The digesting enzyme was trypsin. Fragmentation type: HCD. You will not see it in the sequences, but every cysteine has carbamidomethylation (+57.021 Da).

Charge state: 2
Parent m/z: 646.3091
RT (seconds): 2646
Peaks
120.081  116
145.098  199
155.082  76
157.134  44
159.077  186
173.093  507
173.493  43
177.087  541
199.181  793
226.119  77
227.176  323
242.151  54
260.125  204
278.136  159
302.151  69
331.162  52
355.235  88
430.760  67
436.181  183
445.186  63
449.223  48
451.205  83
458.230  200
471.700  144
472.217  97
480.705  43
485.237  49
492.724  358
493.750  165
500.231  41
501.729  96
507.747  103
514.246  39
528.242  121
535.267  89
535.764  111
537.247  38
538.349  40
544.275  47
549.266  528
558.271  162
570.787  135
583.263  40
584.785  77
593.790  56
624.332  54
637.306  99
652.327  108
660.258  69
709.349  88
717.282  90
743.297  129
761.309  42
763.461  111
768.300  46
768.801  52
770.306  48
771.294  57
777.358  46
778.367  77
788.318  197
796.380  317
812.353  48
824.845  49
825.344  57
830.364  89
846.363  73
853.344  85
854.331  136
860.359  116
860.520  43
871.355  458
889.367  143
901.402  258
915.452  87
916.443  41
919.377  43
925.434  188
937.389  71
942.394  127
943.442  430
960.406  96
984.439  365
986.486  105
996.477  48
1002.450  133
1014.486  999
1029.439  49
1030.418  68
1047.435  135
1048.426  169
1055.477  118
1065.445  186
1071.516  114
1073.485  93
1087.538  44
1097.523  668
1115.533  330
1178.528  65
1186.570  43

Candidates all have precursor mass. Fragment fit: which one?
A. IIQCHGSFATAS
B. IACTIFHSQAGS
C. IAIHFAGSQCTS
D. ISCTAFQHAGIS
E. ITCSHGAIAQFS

The answer is A. Matched b and y ions: 18 for A, 3 for B, 3 for C, 5 for D and 3 for E.

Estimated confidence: firm, 99%
Peak labels: 120.081 is immonium F | 145.098 is internal AT-CO | 155.082 is internal AT-H2O | 159.077 is y2-H2O | 173.093 is internal AT | 177.087 is y2 | 199.181 is a2 | 227.176 is b2 | 242.151 is internal IQ | 260.125 is y3-H2O | 278.136 is y3 | 331.162 is y4-H2O | 355.235 is b3 | 507.747 is b9²⁺ | 549.266 is b10-H2O²⁺ | 558.271 is b10²⁺ | 584.785 is b11-H2O²⁺ | 593.790 is b11²⁺ | 624.332 is a5 | 637.306 is precursor-H2O²⁺ | 652.327 is b5 | 709.349 is b6 | 777.358 is y8 | 778.367 is b7-H2O | 796.380 is b7 | 915.452 is a8 | 919.377 is y9-H2O | 925.434 is b8-H2O | 937.389 is y9 | 943.442 is b8 | 986.486 is a9 | 996.477 is b9-H2O | 1014.486 is b9 | 1047.435 is y10-H2O | 1048.426 is y10-NH3 | 1065.445 is y10 | 1087.538 is a10 | 1097.523 is b10-H2O | 1115.533 is b10 | 1178.528 is y11 | 1186.570 is b11